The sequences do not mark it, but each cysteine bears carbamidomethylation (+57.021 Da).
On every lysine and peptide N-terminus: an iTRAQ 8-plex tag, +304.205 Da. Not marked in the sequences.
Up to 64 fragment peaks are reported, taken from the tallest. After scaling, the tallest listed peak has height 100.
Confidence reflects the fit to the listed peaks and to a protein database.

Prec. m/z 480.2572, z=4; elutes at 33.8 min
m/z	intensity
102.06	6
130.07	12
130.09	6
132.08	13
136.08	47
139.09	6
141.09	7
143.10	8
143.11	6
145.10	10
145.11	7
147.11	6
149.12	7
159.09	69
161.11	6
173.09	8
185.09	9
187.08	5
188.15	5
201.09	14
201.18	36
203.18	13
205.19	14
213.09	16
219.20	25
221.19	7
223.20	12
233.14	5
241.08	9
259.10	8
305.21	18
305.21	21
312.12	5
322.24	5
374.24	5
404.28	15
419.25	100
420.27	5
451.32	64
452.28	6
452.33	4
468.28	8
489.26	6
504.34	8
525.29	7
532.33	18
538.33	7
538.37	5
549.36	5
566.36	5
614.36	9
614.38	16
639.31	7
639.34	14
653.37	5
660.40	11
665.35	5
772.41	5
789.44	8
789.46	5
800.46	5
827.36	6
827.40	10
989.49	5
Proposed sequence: NLQEAEEWYK
Confidence: near certain, 99%
Not ruled out: -
PTMs: only the fixed ones; Mass error: -5.0 ppm; Intensity explained: 48%; Backbone bonds with an ion: 7 of 9; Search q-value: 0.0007; Measured neutral mass: 1917.000 Da; Order taken from the database: A5-E7
Interpreted peaks:
y1: 451.32
y2: 614.38
y3: 800.46
b1: 419.25
b2: 532.33
b3: 660.40
b4: 789.44
b4-NH3: 772.41
a2: 504.34
internal-EA-CO: 173.09
internal-EA: 201.09
immonium Y: 136.08
immonium W: 159.09
whole tag: 305.21

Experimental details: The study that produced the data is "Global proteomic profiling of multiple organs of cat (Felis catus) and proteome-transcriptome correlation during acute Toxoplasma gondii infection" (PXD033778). Origin (species): Felis catus. Protease used: trypsin. The instrument was TripleTOF 5600.